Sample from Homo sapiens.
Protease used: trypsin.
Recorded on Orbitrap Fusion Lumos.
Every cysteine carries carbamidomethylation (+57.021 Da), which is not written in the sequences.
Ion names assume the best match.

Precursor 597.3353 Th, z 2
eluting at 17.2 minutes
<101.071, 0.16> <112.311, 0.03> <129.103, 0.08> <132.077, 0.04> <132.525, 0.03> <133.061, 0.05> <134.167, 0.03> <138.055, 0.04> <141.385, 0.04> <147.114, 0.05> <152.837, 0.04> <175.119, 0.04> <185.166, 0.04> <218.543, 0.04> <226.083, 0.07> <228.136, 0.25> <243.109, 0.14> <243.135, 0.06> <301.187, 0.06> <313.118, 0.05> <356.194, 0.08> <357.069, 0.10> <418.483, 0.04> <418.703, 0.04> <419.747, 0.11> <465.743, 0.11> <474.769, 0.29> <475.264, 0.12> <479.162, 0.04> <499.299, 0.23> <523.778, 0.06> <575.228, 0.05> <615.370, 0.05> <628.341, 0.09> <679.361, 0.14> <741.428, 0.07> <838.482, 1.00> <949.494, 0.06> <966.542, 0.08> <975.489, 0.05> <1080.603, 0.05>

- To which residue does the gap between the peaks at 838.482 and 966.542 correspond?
  The gap comes to 128.060. The residue that fits is glutamine (Q), residue mass 128.059.

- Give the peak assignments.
  175.12 (y1 +R), 499.30 (y4 +PLN), 628.34 (y5 +E), 741.43 (y6 +I), 838.48 (y7 +P), 419.75 (y7++), 966.54 (y8 +Q), 228.14 (b2 +IN), 356.19 (b3 +Q), 474.77 (y8-H2O++), 475.26 (y8-NH3++), 243.11 (internal NQ), 243.14 (internal IE), 101.07 (imm Q)

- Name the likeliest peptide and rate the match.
  INQPIEPLNR
Est. probability: 0.99

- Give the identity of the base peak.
  Assignment for m/z 838.482: y7, i.e. the last 7 residues (PIEPLNR), charge 1+.

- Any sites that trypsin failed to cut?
  None were missed.

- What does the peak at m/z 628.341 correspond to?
  The annotation at m/z 628.341 is y5, which stands for the last 5 residues (EPLNR), charge 1+.

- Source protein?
  Cilia- and flagella-associated protein 90 (CFAP90, A4QMS7), residues 106 to 115.